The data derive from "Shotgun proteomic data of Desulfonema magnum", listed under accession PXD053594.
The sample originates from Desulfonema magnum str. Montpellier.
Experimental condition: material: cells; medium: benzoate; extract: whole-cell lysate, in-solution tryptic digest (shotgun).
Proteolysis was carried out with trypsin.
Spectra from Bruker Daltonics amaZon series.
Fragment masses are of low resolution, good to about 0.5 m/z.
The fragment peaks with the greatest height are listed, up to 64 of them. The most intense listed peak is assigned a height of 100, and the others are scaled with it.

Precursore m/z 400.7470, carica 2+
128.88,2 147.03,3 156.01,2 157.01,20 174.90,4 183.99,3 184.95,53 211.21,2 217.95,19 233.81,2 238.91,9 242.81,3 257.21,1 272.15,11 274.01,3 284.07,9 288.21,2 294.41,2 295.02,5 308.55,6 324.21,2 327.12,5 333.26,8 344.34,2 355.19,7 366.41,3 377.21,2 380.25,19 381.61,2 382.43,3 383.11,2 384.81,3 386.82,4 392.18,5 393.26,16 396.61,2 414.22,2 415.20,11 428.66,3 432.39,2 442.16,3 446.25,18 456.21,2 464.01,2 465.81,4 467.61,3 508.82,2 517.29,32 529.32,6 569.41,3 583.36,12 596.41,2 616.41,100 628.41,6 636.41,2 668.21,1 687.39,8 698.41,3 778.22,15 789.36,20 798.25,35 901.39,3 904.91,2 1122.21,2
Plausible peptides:
1) IAVAIDAK (99%)
Molecular formula: C36H65N9O11
Theoretical neutral mass: 799.4804 Da
Error: -1.1 ppm
Share of listed intensity explained: 53%
Cleavages seen: 7 of 7
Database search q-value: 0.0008
Taxon: Desulfonema magnum
Neutral mass: 799.479 Da
Fragment ions:
128.88,2 [?] 147.03,3 [y1] 156.01,2 [?] 157.01,20 [a2] 174.90,4 [?] 183.99,3 [?] 184.95,53 [b2] 211.21,2 [?] 217.95,19 [y2] 233.81,2 [?] 238.91,9 [?] 242.81,3 [?] 257.21,1 [?] 272.15,11 [?] 274.01,3 [?] 284.07,9 [b3] 288.21,2 [?] 294.41,2 [?] 295.02,5 [?] 308.55,6 [?] 324.21,2 [?] 327.12,5 [?] 333.26,8 [y3] 344.34,2 [?] 355.19,7 [b4] 366.41,3 [?] 377.21,2 [?] 380.25,19 [?] 381.61,2 [?] 382.43,3 [?] 383.11,2 [?] 384.81,3 [?] 386.82,4 [?] 392.18,5 [?] 393.26,16 [?] 396.61,2 [?] 414.22,2 [?] 415.20,11 [?] 428.66,3 [?] 432.39,2 [?] 442.16,3 [?] 446.25,18 [y4] 456.21,2 [?] 464.01,2 [?] 465.81,4 [?] 467.61,3 [?] 508.82,2 [?] 517.29,32 [y5] 529.32,6 [?] 569.41,3 [?] 583.36,12 [b6] 596.41,2 [?] 616.41,100 [y6] 628.41,6 [?] 636.41,2 [b7-H2O] 668.21,1 [?] 687.39,8 [y7] 698.41,3 [?] 778.22,15 [?] 789.36,20 [?] 798.25,35 [?] 901.39,3 [?] 904.91,2 [?] 1122.21,2 [?]